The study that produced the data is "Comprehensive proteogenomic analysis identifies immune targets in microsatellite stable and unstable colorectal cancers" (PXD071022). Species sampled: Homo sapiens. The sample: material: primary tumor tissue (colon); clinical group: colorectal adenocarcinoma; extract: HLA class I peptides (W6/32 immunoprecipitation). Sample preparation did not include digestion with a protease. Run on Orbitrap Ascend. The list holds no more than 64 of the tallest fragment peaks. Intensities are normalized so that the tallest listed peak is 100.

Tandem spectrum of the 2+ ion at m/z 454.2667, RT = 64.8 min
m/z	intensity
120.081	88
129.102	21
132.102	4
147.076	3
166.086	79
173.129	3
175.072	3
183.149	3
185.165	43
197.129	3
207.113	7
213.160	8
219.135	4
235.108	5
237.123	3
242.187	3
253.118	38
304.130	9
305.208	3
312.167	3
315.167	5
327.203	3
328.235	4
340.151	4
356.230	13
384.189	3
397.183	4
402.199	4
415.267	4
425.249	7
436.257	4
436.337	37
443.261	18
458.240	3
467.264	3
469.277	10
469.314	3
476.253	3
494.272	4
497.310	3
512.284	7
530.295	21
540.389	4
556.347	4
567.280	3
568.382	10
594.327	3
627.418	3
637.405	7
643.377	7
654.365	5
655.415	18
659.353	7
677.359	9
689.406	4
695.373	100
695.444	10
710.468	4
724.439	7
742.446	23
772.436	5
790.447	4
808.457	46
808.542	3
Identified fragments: 120.081 -> F immonium, 147.076 -> int. SS-CO, 166.086 -> y1, 175.072 -> int. SS, 185.165 -> a2, 213.160 -> b2, 235.108 -> y2-H2O, 242.187 -> int. LK, 253.118 -> y2, 315.167 -> int. GGLS, 340.151 -> y3, 356.230 -> int. LKGG, 540.389 -> a6, 567.280 -> y6, 568.382 -> b6, 627.418 -> a7, 637.405 -> b7-H2O, 655.415 -> b7, 677.359 -> y7-H2O, 695.373 -> y7, 724.439 -> b8-H2O, 742.446 -> b8, 790.447 -> y8-H2O, 808.457 -> y8
Candidate peptides:
1. VLKGGLSSF: 0.99
PTMs: none
Calculated monoisotopic mass: 906.5175 Da
Error: +1.5 ppm
Share of listed intensity explained: 67%
Cleavages seen: 6 of 8
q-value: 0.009
Species: Homo sapiens
Precursor neutral mass: 906.519 Da
Order taken from the database: G4-L6